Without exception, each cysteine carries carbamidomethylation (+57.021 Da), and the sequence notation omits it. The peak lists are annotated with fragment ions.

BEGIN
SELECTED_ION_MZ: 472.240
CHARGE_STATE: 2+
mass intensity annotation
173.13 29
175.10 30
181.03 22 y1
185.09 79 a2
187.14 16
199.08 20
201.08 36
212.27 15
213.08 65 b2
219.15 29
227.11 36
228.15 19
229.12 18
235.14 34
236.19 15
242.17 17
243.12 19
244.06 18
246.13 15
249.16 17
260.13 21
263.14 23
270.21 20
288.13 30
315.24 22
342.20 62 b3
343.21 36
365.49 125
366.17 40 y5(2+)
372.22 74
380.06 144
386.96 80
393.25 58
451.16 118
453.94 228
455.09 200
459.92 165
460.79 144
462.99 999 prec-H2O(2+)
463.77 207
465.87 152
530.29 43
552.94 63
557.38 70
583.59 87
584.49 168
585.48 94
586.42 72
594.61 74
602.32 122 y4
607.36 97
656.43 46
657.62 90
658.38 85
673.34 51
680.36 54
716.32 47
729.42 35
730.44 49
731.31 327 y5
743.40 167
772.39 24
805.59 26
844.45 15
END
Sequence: VLEFNCR[+6.0201] (75%); alternatively another sequence or form (25%)
Measured neutral mass: 942.465 Da

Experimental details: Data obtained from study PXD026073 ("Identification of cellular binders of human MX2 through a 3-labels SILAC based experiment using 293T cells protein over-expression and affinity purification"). The sample is from Homo sapiens. Digestion enzyme: trypsin. Acquisition was done on LTQ Orbitrap Velos. Fragment masses are of low resolution, good to about 0.5 m/z.